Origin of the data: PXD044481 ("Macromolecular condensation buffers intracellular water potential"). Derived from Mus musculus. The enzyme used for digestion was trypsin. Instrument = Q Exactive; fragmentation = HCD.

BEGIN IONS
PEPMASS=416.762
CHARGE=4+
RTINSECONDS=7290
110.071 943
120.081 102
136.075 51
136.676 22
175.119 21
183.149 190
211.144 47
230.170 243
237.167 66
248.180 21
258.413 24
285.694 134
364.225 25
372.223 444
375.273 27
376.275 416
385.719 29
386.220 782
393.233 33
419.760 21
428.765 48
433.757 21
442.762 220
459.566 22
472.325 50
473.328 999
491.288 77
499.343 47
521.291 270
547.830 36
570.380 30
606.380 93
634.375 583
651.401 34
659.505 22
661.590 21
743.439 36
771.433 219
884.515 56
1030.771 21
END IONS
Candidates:
* (+229.16)-YQIHIPLPPK(+229.16), probability 99%
Modified residues: a TMT 6/10/11-plex tag on the N-terminus and a TMT 6/10/11-plex tag on K10; Chemical formula: C75[13C]8H132N16[15N]2O17; Cleavages seen: 9 of 9; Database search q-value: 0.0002; Neutral mass: 1663.019 Da
Fragment annotation: 376.275 (y1); 473.328 (y2); 237.167 (y2²⁺); 570.380 (y3); 285.694 (y3²⁺); 393.233 (b1); 521.291 (b2); 634.375 (b3); 771.433 (b4); 386.220 (b4²⁺); 884.515 (b5); 442.762 (b5²⁺); 491.288 (b6²⁺); 547.830 (b7²⁺); 433.757 (b5-H2O²⁺); 606.380 (a3); 743.439 (a4); 183.149 (internal IP-CO); 211.144 (internal IP); 110.071 (imm(H)); 136.075 (imm(Y)); 230.170 (cleaved tag)